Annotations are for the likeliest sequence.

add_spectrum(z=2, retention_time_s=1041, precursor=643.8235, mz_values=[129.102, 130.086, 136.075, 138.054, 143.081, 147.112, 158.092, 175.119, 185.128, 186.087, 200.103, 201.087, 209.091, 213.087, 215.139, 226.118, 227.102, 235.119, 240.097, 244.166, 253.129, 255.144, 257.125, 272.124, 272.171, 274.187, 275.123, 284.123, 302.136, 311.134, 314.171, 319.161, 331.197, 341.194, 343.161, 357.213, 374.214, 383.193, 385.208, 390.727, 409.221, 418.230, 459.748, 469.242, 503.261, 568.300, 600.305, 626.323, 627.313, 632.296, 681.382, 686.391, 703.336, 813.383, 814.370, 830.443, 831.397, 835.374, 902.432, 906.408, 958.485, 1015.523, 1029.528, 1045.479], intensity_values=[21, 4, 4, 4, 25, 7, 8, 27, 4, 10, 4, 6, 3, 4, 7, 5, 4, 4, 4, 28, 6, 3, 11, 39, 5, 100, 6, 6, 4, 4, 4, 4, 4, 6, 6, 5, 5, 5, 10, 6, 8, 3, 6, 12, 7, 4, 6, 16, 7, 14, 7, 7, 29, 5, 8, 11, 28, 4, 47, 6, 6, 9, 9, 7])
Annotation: 175.119 = y1 +R, 374.214 = y3 +QA, 503.261 = y4 +E, 632.296 = y5 +E, 703.336 = y6 +A, 831.397 = y7 +Q, 902.432 = y8 +A, 1015.523 = y9 +I, 143.081 = b2 +AA, 272.124 = b3 +E, 385.208 = b4 +I, 158.092 = y1-NH3, 813.383 = y7-H2O, 814.370 = y7-NH3, 357.213 = a4, 314.171 = internal AEI
Potential peptides: {"AAEIAQAEEQAR": "almost certain, 99%"}
Modified residues: none; Mass error: +4.8 ppm; Explained intensity: 39%; Cleavages seen: 9 of 11; From protein: SWI/SNF-related matrix-associated actin-dependent regulator of chromatin subfamily E member 1 (SMARCE1, Q969G3); Residues: 286-297; Protein's organism: Homo sapiens; Cleavage: one end was not made by the enzyme; Stretches of unproven order: Q10-A11

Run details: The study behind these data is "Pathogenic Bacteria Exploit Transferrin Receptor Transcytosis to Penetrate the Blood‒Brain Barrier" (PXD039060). In terms of species, the sample is from Homo sapiens. Experimental condition: strain: HBMEC (human brain microvascular endothelial cells). Proteins were cut into peptides with trypsin. These are HCD spectra acquired on Q Exactive HF.